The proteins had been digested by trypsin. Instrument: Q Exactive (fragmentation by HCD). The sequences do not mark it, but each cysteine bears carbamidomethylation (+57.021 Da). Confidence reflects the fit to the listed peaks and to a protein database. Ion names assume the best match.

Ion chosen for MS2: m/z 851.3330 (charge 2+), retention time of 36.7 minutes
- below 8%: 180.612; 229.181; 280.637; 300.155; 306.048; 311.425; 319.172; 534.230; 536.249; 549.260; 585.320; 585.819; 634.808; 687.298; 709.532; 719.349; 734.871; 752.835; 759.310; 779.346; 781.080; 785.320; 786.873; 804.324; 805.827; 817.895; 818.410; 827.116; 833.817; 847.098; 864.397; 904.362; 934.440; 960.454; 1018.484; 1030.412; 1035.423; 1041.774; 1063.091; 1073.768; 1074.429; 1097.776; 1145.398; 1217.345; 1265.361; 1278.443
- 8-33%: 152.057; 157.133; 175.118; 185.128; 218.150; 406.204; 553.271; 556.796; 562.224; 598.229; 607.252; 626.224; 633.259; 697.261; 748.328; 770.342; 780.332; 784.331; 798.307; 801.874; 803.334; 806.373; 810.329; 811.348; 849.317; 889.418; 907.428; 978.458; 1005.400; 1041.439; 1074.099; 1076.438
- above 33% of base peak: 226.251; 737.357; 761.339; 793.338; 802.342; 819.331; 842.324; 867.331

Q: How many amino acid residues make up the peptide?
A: Length: 15 residues.

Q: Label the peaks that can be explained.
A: y1 +R at 175.118; y3 +GS at 319.172; y4 +S at 406.204; y5 +F at 553.271; y7 +PS at 737.357; y8 +S[+79.9663] at 904.362; y9 +T at 1005.400; y10 +A at 1076.438; y11(2+) +H at 607.252; b5 at 626.224; b6 +A at 697.261; b7 +T at 798.307; y5-NH3 at 536.249; y7-H2O at 719.349; y8-H3PO4 at 806.373; y9-H3PO4 at 907.428; y10-H3PO4 at 978.458; b5-CH4SO at 562.224; b6-CH4SO at 633.259; b8-H3PO4 at 867.331; b11-H2O at 1278.443; a5 at 598.229; prec-H3PO4(2+) at 802.342; prec-CH4SO(2+) at 819.331; prec-H2O(2+) at 842.324

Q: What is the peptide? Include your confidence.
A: [-17.0265]-QTM[+15.9949]EHATS[+79.9663]PSFSGSR (99%)

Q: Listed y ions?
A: y1, y3, y4, y5, y7, y8, y9, y10 and y11.